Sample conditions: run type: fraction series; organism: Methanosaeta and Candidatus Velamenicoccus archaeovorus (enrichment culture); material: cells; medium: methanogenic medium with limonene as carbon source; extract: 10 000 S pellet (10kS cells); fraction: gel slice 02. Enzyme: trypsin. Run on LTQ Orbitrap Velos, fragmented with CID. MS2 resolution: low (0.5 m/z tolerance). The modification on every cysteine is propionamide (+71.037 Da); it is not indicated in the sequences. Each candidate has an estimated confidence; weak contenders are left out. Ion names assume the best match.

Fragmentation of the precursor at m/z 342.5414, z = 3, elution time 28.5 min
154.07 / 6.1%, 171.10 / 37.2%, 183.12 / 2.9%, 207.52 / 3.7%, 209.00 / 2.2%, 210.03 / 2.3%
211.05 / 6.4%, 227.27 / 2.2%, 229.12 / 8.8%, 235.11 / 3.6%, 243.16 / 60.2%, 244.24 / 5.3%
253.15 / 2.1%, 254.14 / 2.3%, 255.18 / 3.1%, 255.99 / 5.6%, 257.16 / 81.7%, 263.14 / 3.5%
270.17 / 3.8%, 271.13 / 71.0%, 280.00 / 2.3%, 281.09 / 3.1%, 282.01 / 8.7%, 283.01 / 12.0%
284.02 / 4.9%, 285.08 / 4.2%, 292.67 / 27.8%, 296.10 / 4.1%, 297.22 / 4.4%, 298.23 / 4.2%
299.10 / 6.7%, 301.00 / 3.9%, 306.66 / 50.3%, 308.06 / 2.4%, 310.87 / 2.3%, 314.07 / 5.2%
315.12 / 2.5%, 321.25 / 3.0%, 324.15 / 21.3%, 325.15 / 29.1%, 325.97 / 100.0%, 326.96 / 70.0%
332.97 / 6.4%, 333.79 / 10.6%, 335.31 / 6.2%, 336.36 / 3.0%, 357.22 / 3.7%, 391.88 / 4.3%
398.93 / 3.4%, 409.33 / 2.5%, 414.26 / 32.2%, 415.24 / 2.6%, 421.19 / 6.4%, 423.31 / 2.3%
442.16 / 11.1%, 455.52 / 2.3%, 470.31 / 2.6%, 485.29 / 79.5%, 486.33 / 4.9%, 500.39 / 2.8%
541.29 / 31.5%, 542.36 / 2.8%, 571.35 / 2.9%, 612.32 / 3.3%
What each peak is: y5++ 243.16, b5++ 271.13, y6++ 292.67, b6++ 306.66, y3+ 357.22, y4+ 414.26, y4+ isotope 415.24, b4+ 442.16, y5+ 485.29, y5+ isotope 486.33, b5+ 541.29, b5+ isotope 542.36, b6+ 612.32
Peptide: GRDLVAGLPK
Est. probability: 99%
Not ruled out: nothing close
Mods: none
Molecular formula: C45H80N14O13
Calculated mass: 1024.6029 Da
Error: -0.5 ppm
Cleavages seen: 4 of 9
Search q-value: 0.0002
Residues the ladder does not order: G1-L4, L8-K10